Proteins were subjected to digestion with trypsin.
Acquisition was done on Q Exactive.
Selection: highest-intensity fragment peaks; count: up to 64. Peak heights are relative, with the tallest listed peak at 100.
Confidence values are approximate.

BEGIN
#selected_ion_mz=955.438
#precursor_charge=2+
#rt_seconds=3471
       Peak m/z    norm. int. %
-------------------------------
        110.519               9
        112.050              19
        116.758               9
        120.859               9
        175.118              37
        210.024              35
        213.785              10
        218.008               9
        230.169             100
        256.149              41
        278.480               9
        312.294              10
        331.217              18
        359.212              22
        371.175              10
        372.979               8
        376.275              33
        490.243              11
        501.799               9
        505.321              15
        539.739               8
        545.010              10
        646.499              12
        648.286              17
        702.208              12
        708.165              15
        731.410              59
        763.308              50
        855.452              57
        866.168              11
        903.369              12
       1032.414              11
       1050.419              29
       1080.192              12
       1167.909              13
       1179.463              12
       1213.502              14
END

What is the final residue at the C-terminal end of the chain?
K, lysine.

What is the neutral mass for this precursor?
With 1.00728 as the proton mass, (m/z − 1.00728) × 2 = 1908.861 Da.

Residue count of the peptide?
It contains 12 residues.

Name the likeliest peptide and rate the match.
[TMT6plex]-EC[Carbamidomethyl]EDASEEPEEK[TMT6plex]
How sure: 0.99

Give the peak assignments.
230.169 = whole tag; 731.410 = y4+; 763.308 = b4+; 376.275 = y1+; 1050.419 = b7+; 359.212 = b1+; 331.217 = a1+; 648.286 = b3+; 505.321 = y2+; 1179.463 = b8+; 903.369 = b6-H2O+; 1032.414 = b7-H2O+